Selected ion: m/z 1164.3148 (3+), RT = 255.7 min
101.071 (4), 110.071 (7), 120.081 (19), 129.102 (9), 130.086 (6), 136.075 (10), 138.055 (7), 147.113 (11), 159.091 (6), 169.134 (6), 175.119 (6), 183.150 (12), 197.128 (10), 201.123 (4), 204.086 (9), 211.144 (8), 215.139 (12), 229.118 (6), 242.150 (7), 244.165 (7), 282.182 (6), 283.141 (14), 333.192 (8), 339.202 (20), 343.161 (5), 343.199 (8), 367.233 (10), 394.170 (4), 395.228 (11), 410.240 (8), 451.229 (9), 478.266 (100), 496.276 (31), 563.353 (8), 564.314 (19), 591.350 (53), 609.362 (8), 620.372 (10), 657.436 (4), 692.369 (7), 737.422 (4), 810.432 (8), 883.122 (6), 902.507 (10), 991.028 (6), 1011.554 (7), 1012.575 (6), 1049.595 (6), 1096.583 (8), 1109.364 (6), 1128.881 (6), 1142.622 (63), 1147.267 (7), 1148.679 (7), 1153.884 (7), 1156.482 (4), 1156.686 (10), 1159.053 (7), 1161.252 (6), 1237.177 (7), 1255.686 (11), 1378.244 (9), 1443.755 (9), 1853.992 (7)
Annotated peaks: 101.07: immonium Q; 129.10: y1-H2O; 130.09: y1-NH3; 147.11: y1; 159.09: immonium W; 183.15: int LP-CO; 197.13: int LT-H2O; 211.14: int LP; 215.14: int LT; 242.15: int IQ; 282.18: int PAL; 283.14: int QPG; 333.19: y2; 339.20: int IQP; 343.20: int TIQ; 367.23: a4; 395.23: b4; 410.24: int QPAL; 451.23: int PGQPA; 478.27: b5-H2O; 496.28: b5; 564.31: int PGQPAL; 591.35: b6-H2O; 609.36: b6; 620.37: int PALPLQ; 737.42: b7; 991.03: y17^2; 1142.62: y9; 1255.69: y10; 1443.76: y12
Shortlist: {"[Gln->pyro-Glu]-QGLLTIQPGQPALPLQPLAQGMIPTELQQLWK": "90%"}
Chemical formula: C161H260N40O44S; Source protein: Forkhead box protein P1 (FOXP1, Q9H334); Precursor neutral mass: 3489.923 Da; Stretches of unproven order: Q1-L4, P8-L15, Q16-Q20, G21-M22, P24-L30

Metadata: Organism of origin: Homo sapiens. Recorded for this sample: material: cell line; strain: KURAMOCHI. Digestion enzyme: trypsin. The peptide ions were fragmented by HCD.